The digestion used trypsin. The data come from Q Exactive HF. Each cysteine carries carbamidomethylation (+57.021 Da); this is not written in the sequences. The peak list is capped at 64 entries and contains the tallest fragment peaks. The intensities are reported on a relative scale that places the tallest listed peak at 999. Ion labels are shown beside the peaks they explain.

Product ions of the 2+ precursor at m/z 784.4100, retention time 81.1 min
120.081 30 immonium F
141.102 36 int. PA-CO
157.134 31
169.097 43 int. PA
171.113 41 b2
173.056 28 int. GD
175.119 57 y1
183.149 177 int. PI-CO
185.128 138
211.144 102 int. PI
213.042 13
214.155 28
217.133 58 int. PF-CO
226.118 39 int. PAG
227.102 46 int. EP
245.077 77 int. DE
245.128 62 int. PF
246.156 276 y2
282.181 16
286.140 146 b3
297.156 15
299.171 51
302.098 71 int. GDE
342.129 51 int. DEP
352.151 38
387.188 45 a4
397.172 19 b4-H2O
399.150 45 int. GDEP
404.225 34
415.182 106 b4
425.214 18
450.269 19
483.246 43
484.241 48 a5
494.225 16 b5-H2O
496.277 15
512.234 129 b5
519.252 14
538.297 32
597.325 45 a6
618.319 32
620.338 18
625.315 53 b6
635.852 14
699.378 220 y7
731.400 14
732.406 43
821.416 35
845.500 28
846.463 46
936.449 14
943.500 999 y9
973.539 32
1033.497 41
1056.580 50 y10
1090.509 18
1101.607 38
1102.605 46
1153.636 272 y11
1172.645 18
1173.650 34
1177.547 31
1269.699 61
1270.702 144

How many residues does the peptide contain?
Residue count: 15.

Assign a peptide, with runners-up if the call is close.
IGDEPIPFPAGIDAR
Match probability: 99%
Alternatives: none in contention
Likely interfering peptide: IALPAGAQLIVDTQR (2+), giving 185.13: b2 | 404.23: y3 | 519.25: y4 | 618.32: y5 | 731.40: y6